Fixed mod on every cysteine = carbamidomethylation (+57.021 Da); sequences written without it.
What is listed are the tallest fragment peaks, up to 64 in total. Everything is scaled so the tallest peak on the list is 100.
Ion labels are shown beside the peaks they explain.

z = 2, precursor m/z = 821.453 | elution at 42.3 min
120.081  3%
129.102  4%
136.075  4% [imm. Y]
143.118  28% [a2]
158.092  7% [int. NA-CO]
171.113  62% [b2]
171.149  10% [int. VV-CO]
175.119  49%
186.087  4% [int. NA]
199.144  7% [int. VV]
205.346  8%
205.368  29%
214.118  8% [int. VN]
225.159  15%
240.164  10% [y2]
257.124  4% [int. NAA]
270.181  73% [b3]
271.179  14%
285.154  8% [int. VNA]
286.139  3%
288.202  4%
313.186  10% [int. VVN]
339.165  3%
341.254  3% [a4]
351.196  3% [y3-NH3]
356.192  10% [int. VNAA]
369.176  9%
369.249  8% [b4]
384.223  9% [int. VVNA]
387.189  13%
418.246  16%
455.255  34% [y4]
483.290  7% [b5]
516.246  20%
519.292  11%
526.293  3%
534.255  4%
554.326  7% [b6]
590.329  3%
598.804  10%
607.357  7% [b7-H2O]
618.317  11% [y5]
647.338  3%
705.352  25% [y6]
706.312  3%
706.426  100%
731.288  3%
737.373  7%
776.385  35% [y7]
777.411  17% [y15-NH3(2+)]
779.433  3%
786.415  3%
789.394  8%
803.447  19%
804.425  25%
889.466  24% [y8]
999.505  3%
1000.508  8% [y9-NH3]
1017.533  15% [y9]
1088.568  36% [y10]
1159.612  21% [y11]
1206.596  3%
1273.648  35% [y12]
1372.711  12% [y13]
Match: AVVVNAAQLASYSQSK(+6)
Reliability: 99%
Next best: none close
Elemental formula: C65[13C]6H118N20O24
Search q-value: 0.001
Protein's organism: Mus musculus
Neutral mass: 1640.891 Da
Order taken from the database: A1-V2, S13-Q14, S15-K16

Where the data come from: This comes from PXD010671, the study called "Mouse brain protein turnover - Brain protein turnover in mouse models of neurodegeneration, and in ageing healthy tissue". The sample material stems from Mus musculus. Sample conditions: medium: heavy lysine (13C6-lysine) diet. Digestion enzyme: trypsin. Recorded with HCD fragmentation (instrument: Q Exactive).